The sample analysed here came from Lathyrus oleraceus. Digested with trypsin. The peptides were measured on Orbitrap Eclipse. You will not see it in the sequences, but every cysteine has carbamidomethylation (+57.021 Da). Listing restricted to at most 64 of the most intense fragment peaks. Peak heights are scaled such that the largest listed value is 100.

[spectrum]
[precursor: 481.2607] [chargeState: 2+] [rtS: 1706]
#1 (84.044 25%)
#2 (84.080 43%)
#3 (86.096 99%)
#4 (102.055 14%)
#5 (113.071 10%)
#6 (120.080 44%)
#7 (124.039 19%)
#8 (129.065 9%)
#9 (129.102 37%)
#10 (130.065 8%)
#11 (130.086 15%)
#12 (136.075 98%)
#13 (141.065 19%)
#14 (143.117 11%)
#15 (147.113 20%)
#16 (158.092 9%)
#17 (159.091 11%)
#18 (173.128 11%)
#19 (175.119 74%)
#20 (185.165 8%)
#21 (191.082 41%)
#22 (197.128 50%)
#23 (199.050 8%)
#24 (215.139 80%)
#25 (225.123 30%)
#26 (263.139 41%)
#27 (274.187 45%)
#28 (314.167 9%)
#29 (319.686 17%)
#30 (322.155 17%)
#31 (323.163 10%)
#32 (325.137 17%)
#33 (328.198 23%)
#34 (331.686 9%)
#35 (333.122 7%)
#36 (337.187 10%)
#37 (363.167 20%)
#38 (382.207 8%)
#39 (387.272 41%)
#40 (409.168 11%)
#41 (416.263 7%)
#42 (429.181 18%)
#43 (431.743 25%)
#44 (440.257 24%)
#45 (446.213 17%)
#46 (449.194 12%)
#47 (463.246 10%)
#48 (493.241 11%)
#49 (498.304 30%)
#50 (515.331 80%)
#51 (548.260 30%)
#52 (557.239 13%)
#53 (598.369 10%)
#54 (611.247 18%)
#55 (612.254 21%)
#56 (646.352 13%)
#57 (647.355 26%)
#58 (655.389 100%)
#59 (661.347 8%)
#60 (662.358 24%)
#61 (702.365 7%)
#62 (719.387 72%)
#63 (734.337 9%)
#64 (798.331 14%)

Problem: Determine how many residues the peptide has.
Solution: 8 residues long.

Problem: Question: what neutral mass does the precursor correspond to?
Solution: The calculation (m/z − 1.00728) × 2 returns 960.507 Da.

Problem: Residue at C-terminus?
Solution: Arginine, R.

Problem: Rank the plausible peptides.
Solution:
1) ELGM(+15.99)QIVR (prob. 99%)

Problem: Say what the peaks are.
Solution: 84.044 -> imm E-H2O, 86.096 -> imm L/I, 102.055 -> a1, 158.092 -> y1-NH3, 175.119 -> y1, 215.139 -> a2, 225.123 -> b2-H2O, 274.187 -> y2, 331.686 -> y5^2, 333.122 -> internal-GM(+15.99)Q, 387.272 -> y3, 429.181 -> b4-H2O, 498.304 -> y4-NH3, 515.331 -> y4, 557.239 -> b5-H2O, 598.369 -> y5-CH4SO, 655.389 -> y6-CH4SO, 702.365 -> y6-NH3, 719.387 -> y6

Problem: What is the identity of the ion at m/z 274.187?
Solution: Identity of m/z 274.187: y2 - the last 2 residues (VR), charge 1+.

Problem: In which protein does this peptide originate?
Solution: RNA helicase (KIW84_010368, A0A9D4YJW1, Pisum sativum), residues 207 to 214.

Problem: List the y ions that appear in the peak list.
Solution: y1, y2, y3, y4, y5 and y6.